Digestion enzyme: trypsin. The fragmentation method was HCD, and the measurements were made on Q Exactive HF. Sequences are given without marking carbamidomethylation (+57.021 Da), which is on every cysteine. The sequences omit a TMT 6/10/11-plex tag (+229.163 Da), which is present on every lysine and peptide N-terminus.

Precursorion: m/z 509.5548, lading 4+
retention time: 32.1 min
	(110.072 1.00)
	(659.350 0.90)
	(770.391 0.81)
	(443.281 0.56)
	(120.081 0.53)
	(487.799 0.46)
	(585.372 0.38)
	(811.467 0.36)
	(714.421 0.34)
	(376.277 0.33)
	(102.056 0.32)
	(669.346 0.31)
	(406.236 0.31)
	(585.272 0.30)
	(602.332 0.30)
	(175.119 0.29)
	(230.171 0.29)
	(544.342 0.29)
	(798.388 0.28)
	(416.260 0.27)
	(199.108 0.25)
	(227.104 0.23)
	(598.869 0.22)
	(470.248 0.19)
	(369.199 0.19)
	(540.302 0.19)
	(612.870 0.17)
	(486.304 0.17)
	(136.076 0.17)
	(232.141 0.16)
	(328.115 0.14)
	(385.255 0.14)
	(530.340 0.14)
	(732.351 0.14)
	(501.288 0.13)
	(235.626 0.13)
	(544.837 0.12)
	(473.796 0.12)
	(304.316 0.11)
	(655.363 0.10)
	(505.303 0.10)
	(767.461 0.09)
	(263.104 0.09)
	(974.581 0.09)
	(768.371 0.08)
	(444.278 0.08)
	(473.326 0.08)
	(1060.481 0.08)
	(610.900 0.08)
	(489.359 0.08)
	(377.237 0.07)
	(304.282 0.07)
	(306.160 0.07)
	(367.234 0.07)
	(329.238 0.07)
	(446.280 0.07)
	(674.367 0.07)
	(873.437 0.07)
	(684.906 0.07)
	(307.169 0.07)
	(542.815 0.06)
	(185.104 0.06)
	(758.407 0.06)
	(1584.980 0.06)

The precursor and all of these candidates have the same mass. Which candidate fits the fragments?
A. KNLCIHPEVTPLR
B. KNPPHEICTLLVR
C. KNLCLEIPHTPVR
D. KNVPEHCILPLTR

A, namely KNLCIHPEVTPLR.

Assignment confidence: almost certain
What each peak is: 110.072 = imm(H), 659.350 = y11-NH3 2+, 487.799 = b4 2+, 585.372 = y5, 811.467 = y7, 714.421 = y6, 102.056 = imm(E), 406.236 = y7 2+, 175.119 = y1, 230.171 = intact tag, 544.342 = b5 2+, 612.870 = b6 2+, 486.304 = y4, 385.255 = y3, 505.303 = precursor-NH3 4+, 974.581 = b4